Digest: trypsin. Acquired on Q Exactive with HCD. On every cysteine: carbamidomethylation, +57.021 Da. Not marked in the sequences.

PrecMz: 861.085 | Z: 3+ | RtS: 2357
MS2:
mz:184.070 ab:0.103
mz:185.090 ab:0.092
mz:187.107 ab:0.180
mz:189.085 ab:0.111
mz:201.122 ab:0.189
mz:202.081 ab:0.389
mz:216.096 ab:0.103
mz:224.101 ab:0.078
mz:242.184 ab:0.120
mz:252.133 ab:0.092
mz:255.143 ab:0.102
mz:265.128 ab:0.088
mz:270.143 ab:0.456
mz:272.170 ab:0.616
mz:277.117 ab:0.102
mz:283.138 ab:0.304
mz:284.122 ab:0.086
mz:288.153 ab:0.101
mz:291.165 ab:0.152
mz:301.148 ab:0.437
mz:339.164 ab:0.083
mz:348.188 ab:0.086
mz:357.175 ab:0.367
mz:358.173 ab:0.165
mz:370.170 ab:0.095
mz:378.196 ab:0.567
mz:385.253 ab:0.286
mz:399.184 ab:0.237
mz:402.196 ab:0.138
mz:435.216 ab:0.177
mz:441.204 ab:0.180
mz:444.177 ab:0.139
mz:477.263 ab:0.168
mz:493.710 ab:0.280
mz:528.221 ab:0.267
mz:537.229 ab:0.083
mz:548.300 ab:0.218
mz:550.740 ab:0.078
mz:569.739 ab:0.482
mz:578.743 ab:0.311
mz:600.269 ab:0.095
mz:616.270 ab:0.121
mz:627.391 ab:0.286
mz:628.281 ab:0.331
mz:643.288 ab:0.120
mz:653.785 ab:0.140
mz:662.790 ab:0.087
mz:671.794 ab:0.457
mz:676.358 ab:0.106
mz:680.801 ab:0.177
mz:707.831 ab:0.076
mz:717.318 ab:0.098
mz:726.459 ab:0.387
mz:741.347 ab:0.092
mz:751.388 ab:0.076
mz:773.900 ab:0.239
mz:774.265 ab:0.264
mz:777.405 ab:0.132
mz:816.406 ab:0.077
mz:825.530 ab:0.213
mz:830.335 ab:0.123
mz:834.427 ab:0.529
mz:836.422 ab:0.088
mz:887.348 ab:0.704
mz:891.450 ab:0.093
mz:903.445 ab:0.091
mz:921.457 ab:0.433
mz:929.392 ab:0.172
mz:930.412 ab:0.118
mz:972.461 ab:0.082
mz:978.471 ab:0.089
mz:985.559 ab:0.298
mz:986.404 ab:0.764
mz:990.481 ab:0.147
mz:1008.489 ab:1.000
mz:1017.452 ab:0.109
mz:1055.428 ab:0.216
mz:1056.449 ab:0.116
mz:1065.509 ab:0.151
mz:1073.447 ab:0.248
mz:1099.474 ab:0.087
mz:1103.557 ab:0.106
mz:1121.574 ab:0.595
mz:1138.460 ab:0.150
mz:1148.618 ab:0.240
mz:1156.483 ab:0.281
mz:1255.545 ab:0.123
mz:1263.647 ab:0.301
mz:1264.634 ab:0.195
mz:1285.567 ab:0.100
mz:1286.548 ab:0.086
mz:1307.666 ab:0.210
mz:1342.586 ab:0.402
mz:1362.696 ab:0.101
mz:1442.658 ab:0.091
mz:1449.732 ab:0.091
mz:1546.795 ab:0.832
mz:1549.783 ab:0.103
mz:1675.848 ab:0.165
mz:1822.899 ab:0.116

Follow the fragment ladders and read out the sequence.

Neutral mass 2580.233 Da (precursor m/z 861.085, 3+).

y ions in order from the C-terminus, measured from water plus a proton (19.018):
y2 272.170: +253.152 = maybe P + R; order not shown
y3 385.253: +113.083 = L/I
y? 627.391: +242.138 = maybe E + L/I, or K + N; order not shown
y? 726.459: +99.068 = V
y? 825.530: +99.071 = V
y? 985.559: +160.029 = C(+57.02)
y? 1148.618: +163.059 = Y
y? 1263.647: +115.029 = D
y? 1362.696: +99.049 = V
y? 1449.732: +87.036 = S
y? 1546.795: +97.063 = P
y? 1675.848: +129.053 = E
y? 1822.899: +147.051 = F
Remainder from the last y ion to MH+: 758.34 = a gap (residues unknown)

Starting from a proton (1.007), the b series reads from the N-terminus:
b2 202.081: +201.074 = maybe N + S; order not shown
b3 301.148: +99.067 = V
b4 402.196: +101.048 = T

Given the precursor mass, the b ion at 402.196 and the y ion at 1822.899 break bonds that are 357.15 apart: a gap (residues unknown)

Sequence with mass gaps: [201.074 Da]VT[357.15 Da]FEPSVDYCVV[242.138 Da]L[253.152 Da]. Leu and Ile weigh the same, so both are written L.

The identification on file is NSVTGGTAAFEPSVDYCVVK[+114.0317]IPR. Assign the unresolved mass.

201.074 = NS (calculated 201.075)
357.15 = GGTAA (calculated 357.165)
242.138 = K[+114.0317] (calculated 242.127)
253.152 = PR (calculated 253.154)
Calculated mass 2580.253 Da; observed 2580.233 Da.

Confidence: 90%
Fragment annotation: y12 1546.80, y2 272.17, internal SVT-H2O 270.14, b3 301.15, b2 202.08, y5 726.46, b3-H2O 283.14, y9 1263.65, y7 985.56, y3 385.25, y4 627.39, y8 1148.62, y12++ 773.90, internal PSVD 399.18, y6 825.53, b5-H2O 441.20, y13 1675.85, b4 402.20, y14 1822.90, b11-H2O 1017.45, internal TGG 216.10, b2-H2O 184.07, y2-NH3 255.14, internal SVT 288.15, y10 1362.70, b7-NH3 600.27, b9-H2O 741.35, y14-NH3++ 903.45, y11 1449.73, b3-NH3 284.12